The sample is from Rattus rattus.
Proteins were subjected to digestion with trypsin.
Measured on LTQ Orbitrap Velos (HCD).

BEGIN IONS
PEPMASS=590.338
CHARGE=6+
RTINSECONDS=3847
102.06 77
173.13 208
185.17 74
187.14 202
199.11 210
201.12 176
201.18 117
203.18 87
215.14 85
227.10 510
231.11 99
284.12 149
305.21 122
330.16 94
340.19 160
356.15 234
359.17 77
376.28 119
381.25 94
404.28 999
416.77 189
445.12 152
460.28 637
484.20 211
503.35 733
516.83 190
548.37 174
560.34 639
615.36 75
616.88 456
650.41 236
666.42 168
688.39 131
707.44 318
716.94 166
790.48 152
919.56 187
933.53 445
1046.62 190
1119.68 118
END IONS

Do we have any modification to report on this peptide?
Yes, record an iTRAQ 8-plex tag on the N-terminus and an iTRAQ 8-plex tag on K27.

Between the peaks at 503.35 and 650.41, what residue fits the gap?
With a residue mass of 147.07, phenylalanine (F) matches the gap of 147.06.

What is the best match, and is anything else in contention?
(itraq8)-VVFGPELVTLDPEEQFTVLSLSAGRPK(itraq8)
Certainty: high, 99%
Close rivals: none found

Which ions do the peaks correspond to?
imm(E) 102.06
internal VT-CO 173.13
internal TL-CO 187.14
internal PE-CO 199.11
internal VT 201.12
internal TL 215.14
internal PE 227.10
internal GPE 284.12
whole tag 305.21
internal TLD 330.16
internal PEL 340.19
internal PEE 356.15
a1 376.28
y4^2+ 381.25
b1 404.28
y5^2+ 416.77
y6^2+ 460.28
internal PEEQ 484.20
b2 503.35
y7^2+ 516.83
y2 548.37
y8^2+ 560.34
y9^2+ 616.88
b3 650.41
y10^2+ 666.42
y16^3+ 688.39
b4 707.44
y11^2+ 716.94
y12^2+ 790.48
y6 919.56
b6 933.53
b7 1046.62
y8 1119.68

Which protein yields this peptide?
Major vault protein (Mvp, Q62667, Rattus norvegicus), residues 480 to 506.

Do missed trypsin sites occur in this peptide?
Zero.

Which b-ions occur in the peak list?
b1, b2, b3, b4, b6 and b7.

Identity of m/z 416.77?
The identity of the m/z 416.77 peak is y5^2+: the last 5 residues (AGRPK), charge 2+.